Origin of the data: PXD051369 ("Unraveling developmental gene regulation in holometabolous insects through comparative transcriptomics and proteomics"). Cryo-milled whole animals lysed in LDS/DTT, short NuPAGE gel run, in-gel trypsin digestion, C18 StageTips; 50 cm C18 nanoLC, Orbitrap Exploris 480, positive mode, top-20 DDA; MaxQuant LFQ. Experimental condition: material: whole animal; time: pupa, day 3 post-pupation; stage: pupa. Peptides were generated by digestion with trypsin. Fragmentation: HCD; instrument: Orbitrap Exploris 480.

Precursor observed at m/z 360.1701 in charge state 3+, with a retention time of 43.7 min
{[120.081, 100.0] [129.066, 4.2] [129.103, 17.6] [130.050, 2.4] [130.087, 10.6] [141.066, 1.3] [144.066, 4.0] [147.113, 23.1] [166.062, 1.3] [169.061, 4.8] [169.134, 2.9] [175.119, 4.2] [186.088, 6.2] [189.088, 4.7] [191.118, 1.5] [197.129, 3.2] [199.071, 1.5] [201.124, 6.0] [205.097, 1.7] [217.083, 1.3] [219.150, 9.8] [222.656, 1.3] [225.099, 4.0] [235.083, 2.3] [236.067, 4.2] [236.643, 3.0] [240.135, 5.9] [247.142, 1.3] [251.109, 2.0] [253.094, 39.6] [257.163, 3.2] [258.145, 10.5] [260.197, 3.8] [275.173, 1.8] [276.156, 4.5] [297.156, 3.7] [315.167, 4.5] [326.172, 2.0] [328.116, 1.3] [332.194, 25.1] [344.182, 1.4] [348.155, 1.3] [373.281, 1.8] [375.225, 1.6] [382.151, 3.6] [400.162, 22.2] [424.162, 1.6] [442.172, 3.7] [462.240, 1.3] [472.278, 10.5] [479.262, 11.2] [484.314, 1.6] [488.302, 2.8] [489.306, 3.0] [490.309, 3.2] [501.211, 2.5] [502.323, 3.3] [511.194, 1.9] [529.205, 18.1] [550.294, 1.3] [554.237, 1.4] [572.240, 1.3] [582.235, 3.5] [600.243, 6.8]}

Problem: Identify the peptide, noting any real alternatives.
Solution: DHFEAFGQK
Probability correct: 99%

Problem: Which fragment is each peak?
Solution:
m/z 147.113: y1
m/z 275.173: y2
m/z 332.194: y3
m/z 479.262: y4
m/z 240.135: y4^2
m/z 550.294: y5
m/z 253.094: b2
m/z 400.162: b3
m/z 529.205: b4
m/z 600.243: b5
m/z 129.103: y1-18
m/z 130.087: y1-17
m/z 257.163: y2-18
m/z 258.145: y2-17
m/z 315.167: y3-17
m/z 462.240: y4-17
m/z 235.083: b2-18
m/z 382.151: b3-18
m/z 511.194: b4-18
m/z 582.235: b5-18
m/z 225.099: a2
m/z 501.211: a4
m/z 186.088: GQ internal
m/z 205.097: FG internal
m/z 348.155: FEA internal
m/z 120.081: immonium F

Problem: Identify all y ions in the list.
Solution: y1, y2, y3, y4 and y5.